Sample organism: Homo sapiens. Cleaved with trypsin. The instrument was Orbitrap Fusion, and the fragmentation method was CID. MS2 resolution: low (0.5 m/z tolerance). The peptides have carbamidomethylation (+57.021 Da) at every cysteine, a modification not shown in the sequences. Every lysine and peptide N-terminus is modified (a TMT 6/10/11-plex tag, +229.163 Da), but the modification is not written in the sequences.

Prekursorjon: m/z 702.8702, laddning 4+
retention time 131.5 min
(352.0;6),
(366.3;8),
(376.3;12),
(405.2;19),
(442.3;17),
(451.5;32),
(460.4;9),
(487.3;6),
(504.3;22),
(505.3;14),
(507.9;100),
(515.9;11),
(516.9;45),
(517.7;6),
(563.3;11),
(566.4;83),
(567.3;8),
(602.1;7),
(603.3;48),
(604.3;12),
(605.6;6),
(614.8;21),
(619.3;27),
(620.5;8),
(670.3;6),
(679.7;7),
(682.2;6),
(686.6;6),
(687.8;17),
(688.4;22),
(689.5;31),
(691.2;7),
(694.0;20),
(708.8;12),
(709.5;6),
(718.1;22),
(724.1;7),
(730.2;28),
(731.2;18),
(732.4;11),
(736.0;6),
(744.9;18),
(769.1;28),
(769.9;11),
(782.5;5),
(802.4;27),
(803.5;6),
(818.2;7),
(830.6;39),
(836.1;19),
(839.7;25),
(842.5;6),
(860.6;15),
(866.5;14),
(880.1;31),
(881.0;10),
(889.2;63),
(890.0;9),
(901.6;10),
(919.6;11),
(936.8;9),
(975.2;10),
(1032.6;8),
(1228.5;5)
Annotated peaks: y3 +TER (405.2), y4 +V (504.3), y5 +V (603.3), y8 +GTV (860.6), y13²⁺ (718.1), y15²⁺ +DQ (839.7), y16²⁺ +V (889.2), b3 +VYA (563.3), b7 (919.6), b8 +L (1032.6), b8²⁺ (516.9), b9²⁺ +V (566.4), b16²⁺ (975.2), y4-NH3 (487.3), y8-H2O (842.5), y15-H2O²⁺ (830.6), y16-H2O²⁺ (880.1), b7-H2O or b15-H2O²⁺ (901.6), y5 isotope (604.3)
Assignment: VYAPASTLVDQPYANEGTVVVTER
How sure: 99%
Modified residues: only the fixed ones | Monoisotopic mass: 2807.4544 Da | Error: -1.0 ppm | Explained intensity: 42% | Neutral mass: 2807.452 Da